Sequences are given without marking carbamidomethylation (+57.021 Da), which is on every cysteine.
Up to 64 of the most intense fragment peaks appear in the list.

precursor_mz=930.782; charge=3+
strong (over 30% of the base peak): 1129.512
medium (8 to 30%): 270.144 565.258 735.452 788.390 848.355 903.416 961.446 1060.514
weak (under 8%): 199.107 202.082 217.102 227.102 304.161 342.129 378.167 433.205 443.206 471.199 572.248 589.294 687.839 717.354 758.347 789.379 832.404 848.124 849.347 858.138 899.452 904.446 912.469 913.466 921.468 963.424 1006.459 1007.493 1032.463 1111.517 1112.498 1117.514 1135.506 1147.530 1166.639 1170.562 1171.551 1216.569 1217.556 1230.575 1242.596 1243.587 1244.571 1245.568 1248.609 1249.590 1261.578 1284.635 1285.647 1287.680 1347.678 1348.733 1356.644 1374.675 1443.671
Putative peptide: SSIPGCGVTFEIVSNIPEDAQGVEER
Posterior probability: 0.99
Mods: only the fixed ones; Calculated mass: 2789.3178 Da; Bond coverage: 15 of 25; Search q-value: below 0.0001
Fragment ions: 199.107 -> int(PE-CO); 202.082 -> int(SN); 217.102 -> y3^2+; 227.102 -> int(PE); 270.144 -> b3-H2O; 304.161 -> y2; 342.129 -> int(PED); 378.167 -> int(TFE); 433.205 -> y3; 443.206 -> y8-H2O^2+; 471.199 -> int(PGCGV); 565.258 -> y10^2+; 572.248 -> int(PGCGVT); 589.294 -> y5; 717.354 -> y6; 758.347 -> b8; 788.390 -> y7; 903.416 -> y8; 1006.459 -> b10; 1032.463 -> y9; 1111.517 -> y10-H2O; 1112.498 -> y10-NH3; 1117.514 -> b11-H2O; 1129.512 -> y10; 1135.506 -> b11; 1230.575 -> b12-H2O; 1242.596 -> y11; 1243.587 -> y23-NH3^2+; 1248.609 -> b12; 1347.678 -> b13; 1356.644 -> y12; 1443.671 -> y13

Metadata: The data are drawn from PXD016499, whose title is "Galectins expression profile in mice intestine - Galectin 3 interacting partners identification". Source organism: Mus musculus. Recorded for this sample: strain: C57BL/6; material: jejunum enterocytes. Enzymatic digestion was performed using trypsin. Dissociation method: HCD.